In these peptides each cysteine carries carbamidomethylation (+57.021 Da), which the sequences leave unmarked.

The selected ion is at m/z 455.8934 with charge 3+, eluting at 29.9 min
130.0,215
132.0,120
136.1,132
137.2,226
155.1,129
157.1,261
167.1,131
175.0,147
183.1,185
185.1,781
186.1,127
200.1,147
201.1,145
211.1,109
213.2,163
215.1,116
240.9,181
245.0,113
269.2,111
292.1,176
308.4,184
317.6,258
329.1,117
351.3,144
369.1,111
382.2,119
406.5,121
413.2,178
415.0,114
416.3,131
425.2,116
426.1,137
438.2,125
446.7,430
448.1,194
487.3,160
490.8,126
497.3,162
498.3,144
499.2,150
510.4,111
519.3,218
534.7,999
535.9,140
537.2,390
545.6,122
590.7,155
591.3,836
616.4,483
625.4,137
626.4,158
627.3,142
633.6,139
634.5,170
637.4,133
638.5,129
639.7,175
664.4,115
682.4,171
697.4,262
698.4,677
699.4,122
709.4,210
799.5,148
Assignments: y2 = 351.3, y8(2+) = 534.7, y10(2+) = 639.7, b4 = 369.1, b5 = 497.3, a2 = 157.1, b2-18 or y1-18 = 167.1, y1 or b2 = 185.1, y7(2+) or b9-18(2+) = 499.2, y9(2+) or b10(2+) = 591.3
Leading candidate: SPLAQMEEER(+10.01)R(+10.01)
Probability correct: 0.99
Theoretical neutral mass: 1364.6621 Da
Precursor mass error: -2.8 ppm
Explained intensity: 28%
Bond coverage: 5 of 10
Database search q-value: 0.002
Protein match: Septin-7 (SEPTIN7, Q16181)
Species: Homo sapiens
Observed mass: 1364.658 Da
Order taken from the database: P2-L3, M6-E9

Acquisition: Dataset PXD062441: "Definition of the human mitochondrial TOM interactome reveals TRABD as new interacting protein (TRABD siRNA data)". Sampled organism(s): Homo sapiens. Sample conditions: strain: HEK293 Flp-In T-REx; material: whole cell lysate; medium: SILAC DMEM high glucose with 10% dialyzed FBS; time: 72 h after siRNA transfection; silac mix: TRABD siRNA versus non-targeting siRNA. enzyme=trypsin. Instrument: Orbitrap Ascend; fragmentation: HCD. Expect fragment mass errors of up to 0.5 m/z.